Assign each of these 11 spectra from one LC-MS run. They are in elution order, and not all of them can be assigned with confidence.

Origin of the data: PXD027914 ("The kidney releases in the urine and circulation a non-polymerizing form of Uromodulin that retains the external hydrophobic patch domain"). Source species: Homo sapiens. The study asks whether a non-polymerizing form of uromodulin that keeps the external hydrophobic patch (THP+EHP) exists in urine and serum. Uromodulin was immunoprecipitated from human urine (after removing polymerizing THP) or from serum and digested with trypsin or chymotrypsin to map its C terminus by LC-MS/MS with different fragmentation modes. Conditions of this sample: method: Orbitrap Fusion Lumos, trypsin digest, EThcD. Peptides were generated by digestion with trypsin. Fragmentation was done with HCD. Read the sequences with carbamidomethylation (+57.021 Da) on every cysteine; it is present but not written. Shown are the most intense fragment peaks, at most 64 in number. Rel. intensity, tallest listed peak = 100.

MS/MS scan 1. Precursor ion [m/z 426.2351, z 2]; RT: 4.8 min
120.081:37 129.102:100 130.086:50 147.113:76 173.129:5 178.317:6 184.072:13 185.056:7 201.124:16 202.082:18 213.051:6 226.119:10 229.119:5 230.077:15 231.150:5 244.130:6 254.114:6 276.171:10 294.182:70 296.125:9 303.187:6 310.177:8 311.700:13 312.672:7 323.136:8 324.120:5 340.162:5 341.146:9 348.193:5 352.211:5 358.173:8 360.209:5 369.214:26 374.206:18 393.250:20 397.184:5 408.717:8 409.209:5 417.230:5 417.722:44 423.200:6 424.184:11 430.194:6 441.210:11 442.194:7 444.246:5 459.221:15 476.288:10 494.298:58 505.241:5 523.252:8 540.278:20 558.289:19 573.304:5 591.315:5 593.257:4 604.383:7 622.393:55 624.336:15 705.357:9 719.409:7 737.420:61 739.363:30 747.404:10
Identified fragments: 120.081 (immonium F); 129.102 (y1-H2O); 130.086 (y1-NH3); 147.113 (y1); 173.129 (internal-TV-CO); 201.124 (internal-TV); 202.082 (a2); 213.051 (b2-NH3); 230.077 (b2); 244.130 (internal-N(+0.98)K); 276.171 (y2-H2O); 294.182 (y2); 303.187 (y5-NH3++); 311.700 (y5++); 340.162 (b3-H2O); 341.146 (b3-NH3); 348.193 (internal-TVF); 358.173 (b3); 360.209 (y6-H2O++); 369.214 (y6++); 393.250 (y3); 417.230 (prec-H2O++); 417.722 (prec-NH3++); 441.210 (b4-H2O); 442.194 (b4-NH3); 444.246 (internal-N(+0.98)KTV); 459.221 (b4); 476.288 (y4-H2O); 494.298 (y4); 540.278 (b5-H2O); 558.289 (b5); 604.383 (y5-H2O); 622.393 (y5); 705.357 (b6); 719.409 (y6-H2O); 737.420 (y6)
Call: NN(+0.98)KTVFK
Reliability: very high
Chemical formula: C38H62N10O12
Calculated mass: 850.4549 Da
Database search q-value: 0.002
From protein: Acid ceramidase (ASAH1, Q13510)
Position in protein: 194-200

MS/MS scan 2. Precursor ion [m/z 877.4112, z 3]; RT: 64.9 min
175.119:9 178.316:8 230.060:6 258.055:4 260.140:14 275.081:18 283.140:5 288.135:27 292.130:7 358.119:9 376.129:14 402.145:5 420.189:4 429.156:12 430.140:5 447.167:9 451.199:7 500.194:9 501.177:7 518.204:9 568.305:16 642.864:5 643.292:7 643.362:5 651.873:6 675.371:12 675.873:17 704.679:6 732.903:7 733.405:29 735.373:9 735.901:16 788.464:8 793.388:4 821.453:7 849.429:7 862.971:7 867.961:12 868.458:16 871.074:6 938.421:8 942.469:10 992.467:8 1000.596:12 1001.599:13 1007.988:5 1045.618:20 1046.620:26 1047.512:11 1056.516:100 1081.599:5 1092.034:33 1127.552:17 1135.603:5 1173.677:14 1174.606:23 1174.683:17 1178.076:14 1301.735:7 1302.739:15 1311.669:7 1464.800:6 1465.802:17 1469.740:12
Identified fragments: 258.055 (b2-NH3); 275.081 (b2); 358.119 (b3-H2O); 376.129 (b3); 429.156 (b4-H2O); 430.140 (b4-NH3); 447.167 (b4); 500.194 (b5-H2O); 501.177 (b5-NH3); 518.204 (b5); 643.292 (internal-PMWLN(+0.98)); 735.373 (y14++); 788.464 (y7); 849.429 (y16++); 871.074 (prec-H2O+++); 942.469 (y17++); 1007.988 (y18++); 1047.512 (y19-H2O++); 1056.516 (y19++); 1092.034 (y20++); 1127.552 (y21++); 1174.606 (y11); 1178.076 (y22++); 1311.669 (y12); 1469.740 (y14)
Call: CNTAAPMWLN(+0.98)GTHPSSDEGIVSRK picked at isotope +1
Reliability: high
Chemical formula: C110H173N33O38S2
Calculated mass: 2628.2061 Da
From protein: Uromodulin (UMOD, P07911)
Position in protein: 223-246

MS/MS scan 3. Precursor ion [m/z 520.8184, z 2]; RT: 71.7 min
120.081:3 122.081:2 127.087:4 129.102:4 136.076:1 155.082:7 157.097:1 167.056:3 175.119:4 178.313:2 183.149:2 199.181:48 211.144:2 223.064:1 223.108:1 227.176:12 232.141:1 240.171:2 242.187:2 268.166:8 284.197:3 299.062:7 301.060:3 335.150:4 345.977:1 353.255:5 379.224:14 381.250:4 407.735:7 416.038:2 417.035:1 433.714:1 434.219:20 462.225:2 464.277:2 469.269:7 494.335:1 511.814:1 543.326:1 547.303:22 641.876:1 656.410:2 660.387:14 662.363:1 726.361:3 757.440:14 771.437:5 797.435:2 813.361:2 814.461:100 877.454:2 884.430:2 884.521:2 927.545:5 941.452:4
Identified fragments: 127.087 (internal-GP-CO); 155.082 (internal-GP); 175.119 (y1); 183.149 (internal-PL-CO); 199.181 (a2); 211.144 (internal-PL); 227.176 (b2); 268.166 (internal-IGP); 284.197 (b3); 335.150 (y2); 353.255 (a4); 379.224 (y6++); 381.250 (b4); 407.735 (y7++); 434.219 (y3); 464.277 (y8++); 494.335 (b5); 511.814 (prec-H2O++); 547.303 (y4); 660.387 (y5); 757.440 (y6); 797.435 (y7-NH3); 814.461 (y7); 927.545 (y8)
Call: LIGPLIVCR
Reliability: very high
Chemical formula: C47H85N13O11S
Calculated mass: 1039.6212 Da
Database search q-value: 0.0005
From protein: Ceruloplasmin (CP, P00450)
Position in protein: 893-901

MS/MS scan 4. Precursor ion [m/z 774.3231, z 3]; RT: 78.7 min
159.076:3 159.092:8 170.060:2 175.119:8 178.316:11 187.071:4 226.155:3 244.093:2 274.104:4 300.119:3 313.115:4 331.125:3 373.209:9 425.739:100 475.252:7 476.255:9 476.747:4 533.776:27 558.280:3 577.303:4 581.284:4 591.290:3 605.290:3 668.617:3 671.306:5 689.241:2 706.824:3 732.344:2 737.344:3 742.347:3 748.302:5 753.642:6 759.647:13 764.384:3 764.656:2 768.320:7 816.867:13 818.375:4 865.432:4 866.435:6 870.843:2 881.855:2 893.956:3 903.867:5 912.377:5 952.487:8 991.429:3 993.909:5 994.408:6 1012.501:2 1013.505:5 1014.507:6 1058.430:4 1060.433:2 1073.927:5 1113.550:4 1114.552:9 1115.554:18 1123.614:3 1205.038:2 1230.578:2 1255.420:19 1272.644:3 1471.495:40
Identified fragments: 159.076 (internal-GE-CO); 159.092 (immonium W); 175.119 (y1); 187.071 (internal-GE); 244.093 (internal-GEG); 425.739 (y6++); 533.776 (y8++); 581.284 (y4); 591.290 (y9++); 671.306 (y10++); 689.241 (b6); 706.824 (y11++); 768.320 (prec-H2O+++); 816.867 (y13++); 870.843 (b15++); 991.429 (y16++); 1058.430 (y17-NH3++); 1073.927 (b18++); 1255.420 (b11); 1471.495 (b13)
Call: STEYGEGYACDTDLRGWYR plus a sodium ion in place of a proton (+21.982 Da), site not determined
Reliability: high
From protein: Uromodulin (UMOD, P07911)
Position in protein: 186-204

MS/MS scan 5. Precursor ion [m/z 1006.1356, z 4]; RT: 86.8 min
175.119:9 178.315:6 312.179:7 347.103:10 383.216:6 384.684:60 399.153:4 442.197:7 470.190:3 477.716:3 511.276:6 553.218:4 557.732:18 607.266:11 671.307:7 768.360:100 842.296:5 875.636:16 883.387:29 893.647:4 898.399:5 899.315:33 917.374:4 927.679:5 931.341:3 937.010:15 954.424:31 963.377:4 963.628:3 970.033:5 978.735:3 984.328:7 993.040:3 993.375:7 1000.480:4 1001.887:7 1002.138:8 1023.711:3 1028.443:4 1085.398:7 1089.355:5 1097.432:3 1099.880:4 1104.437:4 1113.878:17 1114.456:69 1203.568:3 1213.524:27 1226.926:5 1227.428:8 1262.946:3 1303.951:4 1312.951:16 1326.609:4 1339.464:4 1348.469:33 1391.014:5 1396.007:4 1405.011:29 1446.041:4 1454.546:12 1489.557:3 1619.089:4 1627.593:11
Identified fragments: 175.119 (y1); 312.179 (y2); 347.103 (internal-CAD); 383.216 (y3); 384.684 (y6++); 399.153 (internal-PEGD); 442.197 (y7++); 470.190 (internal-PEGDA); 477.716 (y8++); 511.276 (y4); 553.218 (b5); 557.732 (y9++); 607.266 (y10++); 671.307 (y5); 768.360 (y6); 842.296 (b7); 883.387 (y7); 898.399 (y16++); 954.424 (y8); 984.328 (b18++); 1001.887 (prec-NH3++++); 1002.138 (prec-NH3++++ isotope); 1089.355 (b9); 1097.432 (y9-NH3); 1104.437 (y19++); 1113.878 (b20++); 1114.456 (y9); 1213.524 (y10); 1226.926 (b22++); 1227.428 (b22++ isotope); 1303.951 (b24-H2O++); 1312.951 (b24++); 1326.609 (y11); 1339.464 (b25-H2O++); 1348.469 (b25++); 1396.007 (b26-H2O++); 1405.011 (b26++); 1454.546 (b27++); 1627.593 (b30++)
Call: GDGWHCECSPGSCGPGLDCVPEGDALVCADPCQAHR with a calcium ion in place of two protons (+37.947 Da); the site is not settled
Reliability: high
From protein: Uromodulin (UMOD, P07911)
Position in protein: 143-178

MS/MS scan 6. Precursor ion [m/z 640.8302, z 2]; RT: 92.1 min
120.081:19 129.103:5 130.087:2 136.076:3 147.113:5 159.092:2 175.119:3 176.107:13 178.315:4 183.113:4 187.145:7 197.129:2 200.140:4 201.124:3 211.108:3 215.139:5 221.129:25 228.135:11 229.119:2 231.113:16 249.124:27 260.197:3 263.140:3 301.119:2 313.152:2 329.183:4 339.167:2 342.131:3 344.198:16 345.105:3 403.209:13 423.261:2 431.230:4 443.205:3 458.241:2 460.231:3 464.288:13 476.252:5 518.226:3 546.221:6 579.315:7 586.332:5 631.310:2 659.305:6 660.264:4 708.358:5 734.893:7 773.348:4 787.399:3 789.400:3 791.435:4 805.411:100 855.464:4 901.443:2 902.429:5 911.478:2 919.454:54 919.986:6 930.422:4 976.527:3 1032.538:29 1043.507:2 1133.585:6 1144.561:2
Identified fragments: 120.081 (immonium F); 129.103 (y1-H2O); 130.087 (y1-NH3); 147.113 (y1); 187.145 (internal-TI-CO); 197.129 (internal-TI-H2O); 200.140 (internal-IN-CO); 215.139 (internal-TI); 221.129 (a2); 228.135 (internal-IN); 231.113 (b2-H2O); 249.124 (b2); 260.197 (y2); 329.183 (internal-TIN); 342.131 (internal-PED); 344.198 (b3-H2O); 403.209 (y7++); 458.241 (b4-H2O); 460.231 (y8++); 464.288 (y4); 476.252 (b4); 546.221 (internal-PEDGF); 579.315 (y5); 659.305 (internal-PEDGFI); 708.358 (y6); 787.399 (y7-H2O); 805.411 (y7); 901.443 (y8-H2O); 902.429 (y8-NH3); 919.454 (y8); 1032.538 (y9); 1133.585 (y10)
Call: FTINPEDGFIK
Reliability: very high
Chemical formula: C60H89N13O18
Calculated mass: 1279.6449 Da
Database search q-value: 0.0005
From protein: Cadherin-11 (CDH11, P55287)
Position in protein: 431-441

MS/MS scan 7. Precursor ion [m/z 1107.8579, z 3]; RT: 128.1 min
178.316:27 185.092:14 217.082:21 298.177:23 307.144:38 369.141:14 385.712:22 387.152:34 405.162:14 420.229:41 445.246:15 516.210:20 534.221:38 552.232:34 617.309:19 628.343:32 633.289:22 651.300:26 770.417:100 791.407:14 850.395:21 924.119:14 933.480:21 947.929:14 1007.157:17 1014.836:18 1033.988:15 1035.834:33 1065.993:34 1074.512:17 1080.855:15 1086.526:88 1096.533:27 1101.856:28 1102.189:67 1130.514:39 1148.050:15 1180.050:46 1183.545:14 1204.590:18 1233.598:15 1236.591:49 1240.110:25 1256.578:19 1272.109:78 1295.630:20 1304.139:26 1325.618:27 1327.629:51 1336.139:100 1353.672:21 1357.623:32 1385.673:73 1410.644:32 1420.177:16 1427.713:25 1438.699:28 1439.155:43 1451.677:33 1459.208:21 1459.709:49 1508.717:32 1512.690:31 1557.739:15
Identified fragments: 217.082 (b2); 307.144 (y2); 387.152 (b4-H2O); 405.162 (b4); 420.229 (y3); 534.221 (b5-H2O); 552.232 (b5); 617.309 (y11++); 633.289 (b6-H2O); 651.300 (b6); 850.395 (b8); 947.929 (y16++); 1035.834 (y27+++); 1065.993 (y18++); 1101.856 (prec-H2O+++); 1102.189 (prec-NH3+++); 1130.514 (y19++); 1180.050 (y20++); 1236.591 (y21++); 1272.109 (y22++); 1327.629 (y23-NH3++); 1336.139 (y23++); 1385.673 (y24++); 1427.713 (b13); 1451.677 (b26++); 1459.208 (y25++); 1459.709 (y25++ isotope)
Call: TN(+0.98)STFVQALVEHVKEECDRLGP(+15.99)GMADICK
Reliability: low
Not ruled out: TN(+0.98)STFVQALVEHVKEECDRLGPGM(+15.99)ADICK (low)
These differ only in where the modification sits.
From protein: Prosaposin (PSAP, P07602)
Position in protein: 214-242

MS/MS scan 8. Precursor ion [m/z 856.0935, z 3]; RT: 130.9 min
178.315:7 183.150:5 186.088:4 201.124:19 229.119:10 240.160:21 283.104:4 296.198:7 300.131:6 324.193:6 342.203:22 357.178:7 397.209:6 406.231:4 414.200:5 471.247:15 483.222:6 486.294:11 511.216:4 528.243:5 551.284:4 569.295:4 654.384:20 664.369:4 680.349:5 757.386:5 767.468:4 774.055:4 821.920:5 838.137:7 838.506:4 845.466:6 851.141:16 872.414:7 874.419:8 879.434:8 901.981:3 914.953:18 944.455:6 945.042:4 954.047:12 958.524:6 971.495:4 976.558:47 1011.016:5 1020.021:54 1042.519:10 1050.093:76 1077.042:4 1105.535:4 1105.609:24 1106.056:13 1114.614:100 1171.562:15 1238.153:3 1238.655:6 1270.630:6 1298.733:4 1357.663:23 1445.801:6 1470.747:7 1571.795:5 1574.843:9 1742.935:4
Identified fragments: 201.124 (a2); 229.119 (b2); 300.131 (internal-QGN); 357.178 (b3); 397.209 (internal-PIAN(+0.98)); 406.231 (y4); 414.200 (b4); 511.216 (b5-NH3); 528.243 (b5); 569.295 (internal-PIAN(+0.98)AT); 757.386 (y7); 821.920 (y16++); 872.414 (y8); 879.434 (y17++); 914.953 (y18++); 971.495 (y19++); 1011.016 (y20-H2O++); 1020.021 (y20++); 1042.519 (y10); 1077.042 (y21++); 1171.562 (y11); 1270.630 (y12); 1357.663 (y13); 1470.747 (y14); 1571.795 (y15)
Call: DLQGNPIAN(+0.98)ATISVEGIDHDVTSAK
Reliability: very high
Chemical formula: C108H176N30O42
Calculated mass: 2565.2558 Da
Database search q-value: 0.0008
From protein: Carboxypeptidase E (CPE, P16870)
Position in protein: 382-406

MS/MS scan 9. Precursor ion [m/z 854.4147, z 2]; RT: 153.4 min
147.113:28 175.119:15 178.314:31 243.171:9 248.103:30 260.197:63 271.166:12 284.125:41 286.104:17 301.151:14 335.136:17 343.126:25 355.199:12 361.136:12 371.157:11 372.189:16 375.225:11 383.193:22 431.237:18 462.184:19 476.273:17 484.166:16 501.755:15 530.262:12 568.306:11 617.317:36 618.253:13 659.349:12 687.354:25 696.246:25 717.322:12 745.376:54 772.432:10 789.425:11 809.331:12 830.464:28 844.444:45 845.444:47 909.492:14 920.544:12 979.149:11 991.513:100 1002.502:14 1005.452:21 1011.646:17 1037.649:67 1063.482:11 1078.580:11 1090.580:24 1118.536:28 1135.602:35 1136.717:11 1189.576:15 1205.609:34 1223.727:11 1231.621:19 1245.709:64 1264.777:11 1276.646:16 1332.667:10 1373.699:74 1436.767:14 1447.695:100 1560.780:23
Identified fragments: 175.119 (y1); 248.103 (b2); 284.125 (internal-PAD); 335.136 (b3); 371.157 (internal-SPAD); 383.193 (internal-PADV); 431.237 (y3); 530.262 (internal-PADVF); 617.317 (y4); 618.253 (b6); 687.354 (y11++); 717.322 (b7); 745.376 (y5); 844.444 (y6); 845.444 (y6 isotope); 991.513 (y7); 1090.580 (y8); 1205.609 (y9); 1276.646 (y10); 1373.699 (y11)
Call: (+43.01)-GFSPADVFVQWQQR
Reliability: high
Chemical formula: C78H110N22O22
Calculated mass: 1706.8165 Da
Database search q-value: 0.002

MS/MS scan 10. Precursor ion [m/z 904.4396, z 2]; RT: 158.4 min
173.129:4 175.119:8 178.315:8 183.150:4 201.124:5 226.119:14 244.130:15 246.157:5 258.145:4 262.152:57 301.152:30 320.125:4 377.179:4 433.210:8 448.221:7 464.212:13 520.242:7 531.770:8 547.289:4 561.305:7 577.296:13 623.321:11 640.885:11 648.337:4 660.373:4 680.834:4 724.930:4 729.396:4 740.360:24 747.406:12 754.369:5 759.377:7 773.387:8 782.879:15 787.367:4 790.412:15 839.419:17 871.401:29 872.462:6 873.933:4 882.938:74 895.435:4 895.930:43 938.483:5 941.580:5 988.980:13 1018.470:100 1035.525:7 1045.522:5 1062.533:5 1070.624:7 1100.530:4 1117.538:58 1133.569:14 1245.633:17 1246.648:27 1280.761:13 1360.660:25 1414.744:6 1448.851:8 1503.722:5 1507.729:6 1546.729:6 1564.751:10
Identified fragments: 173.129 (internal-LS-CO); 175.119 (y1); 201.124 (internal-LS); 226.119 (b2-H2O); 244.130 (b2); 262.152 (y2); 301.152 (b3); 320.125 (internal-GFD); 377.179 (y3); 433.210 (internal-LGFD); 448.221 (b4); 464.212 (y4); 577.296 (y5); 623.321 (y10++); 680.834 (y11++); 740.360 (y6); 754.369 (y12++); 773.387 (b7-NH3); 782.879 (y13++); 790.412 (b7); 839.419 (y14++); 871.401 (y7); 895.435 (prec-H2O++); 895.930 (prec-NH3++); 1018.470 (y8); 1117.538 (y9); 1245.633 (y10); 1360.660 (y11); 1507.729 (y12); 1546.729 (b13); 1564.751 (y13)
Call: (+43.01)-SLGFDKVFMYLSDSR
Reliability: high
Chemical formula: C81H122N20O25S
Calculated mass: 1806.8611 Da
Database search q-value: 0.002
From protein: Uromodulin (UMOD, P07911)
Position in protein: 351-365

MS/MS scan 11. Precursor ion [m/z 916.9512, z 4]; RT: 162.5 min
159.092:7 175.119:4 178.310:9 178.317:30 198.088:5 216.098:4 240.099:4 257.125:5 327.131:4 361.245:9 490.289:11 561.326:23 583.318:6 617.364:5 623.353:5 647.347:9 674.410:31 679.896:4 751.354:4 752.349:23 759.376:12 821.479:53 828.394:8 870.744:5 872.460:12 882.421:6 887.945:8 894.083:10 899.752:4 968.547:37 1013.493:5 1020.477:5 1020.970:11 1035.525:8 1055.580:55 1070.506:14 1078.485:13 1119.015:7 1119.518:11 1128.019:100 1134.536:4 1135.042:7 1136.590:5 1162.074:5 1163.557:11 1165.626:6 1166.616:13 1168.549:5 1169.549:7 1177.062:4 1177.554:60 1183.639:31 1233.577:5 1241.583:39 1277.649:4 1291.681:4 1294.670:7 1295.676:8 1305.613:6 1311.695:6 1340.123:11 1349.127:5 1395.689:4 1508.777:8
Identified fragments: 198.088 (internal-QS-H2O); 216.098 (internal-QS); 257.125 (internal-QQ); 361.245 (y3); 490.289 (y4); 561.326 (y5); 583.318 (y10-H2O++); 647.347 (y11-H2O++); 674.410 (y6); 752.349 (b20+++); 821.479 (y7); 870.744 (b23+++); 887.945 (b16++); 899.752 (b24+++); 968.547 (y8); 1020.477 (b10); 1055.580 (y9); 1070.506 (b19++); 1119.015 (b20-H2O++); 1119.518 (b20-H2O++ isotope); 1128.019 (b20++); 1165.626 (y10-H2O); 1166.616 (y10-NH3); 1168.549 (b21-H2O++); 1177.554 (b21++); 1183.639 (y10); 1241.583 (b22++); 1294.670 (y11-NH3); 1295.676 (y11-NH3 isotope); 1305.613 (b23++); 1311.695 (y11); 1340.123 (b24-H2O++); 1349.127 (b24++); 1395.689 (b13); 1508.777 (b14)
Call: VN(+0.98)GGYSGLRDVYLLHESYDDVQQSFFLAETLK
Reliability: high
Chemical formula: C166H246N40O54
Calculated mass: 3663.7733 Da
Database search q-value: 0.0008
From protein: Mannosyl-oligosaccharide 1,2-alpha-mannosidase IA (MAN1A1, P33908)
Position in protein: 581-612